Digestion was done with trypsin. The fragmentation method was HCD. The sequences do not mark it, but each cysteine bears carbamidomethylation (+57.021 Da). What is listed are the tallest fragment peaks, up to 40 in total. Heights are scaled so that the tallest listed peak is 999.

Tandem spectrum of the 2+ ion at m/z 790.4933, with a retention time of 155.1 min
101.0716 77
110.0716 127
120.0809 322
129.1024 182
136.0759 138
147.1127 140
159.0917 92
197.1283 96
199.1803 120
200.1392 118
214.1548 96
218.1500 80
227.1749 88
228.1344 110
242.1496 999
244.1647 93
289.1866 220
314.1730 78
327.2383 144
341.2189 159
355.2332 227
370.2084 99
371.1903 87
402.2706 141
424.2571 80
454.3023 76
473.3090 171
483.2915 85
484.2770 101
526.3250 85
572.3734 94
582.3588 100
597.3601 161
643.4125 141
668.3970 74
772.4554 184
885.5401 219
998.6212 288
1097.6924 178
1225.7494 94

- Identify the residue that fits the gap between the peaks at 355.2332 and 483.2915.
  gap=128.0583; residue=glutamine (Q); residue mass=128.0586

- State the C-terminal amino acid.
  K = lysine.

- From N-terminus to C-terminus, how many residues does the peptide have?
  Its length is 16 residues.

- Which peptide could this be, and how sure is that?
  * AGIIQVLLEAVAIAAK (confidence 0.99)

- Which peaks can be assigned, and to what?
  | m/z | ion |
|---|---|
| 242.1496 | b3 |
| 998.6212 | y10 |
| 355.2332 | b4 |
| 289.1866 | y3 |
| 885.5401 | y9 |
| 772.4554 | y8 |
| 129.1024 | y1-H2O |
| 1097.6924 | y11 |
| 473.3090 | y5 |
| 341.2189 | internal-IQV |
| 327.2383 | a4 |
| 402.2706 | y4 |
| 643.4125 | y7 |
| 147.1127 | y1 |
| 199.1803 | internal-II-CO |
| 200.1392 | y2-H2O |
| 228.1344 | internal-QV |
| 582.3588 | b6 |
| 214.1548 | a3 |
| 1225.7494 | y12 |
| 572.3734 | y6 |
| 227.1749 | internal-II |
| 371.1903 | internal-EAVA |
| 483.2915 | b5 |
| 218.1500 | y2 |
| 314.1730 | internal-LEA |
| 101.0716 | a2 |
| 454.3023 | internal-IIQV |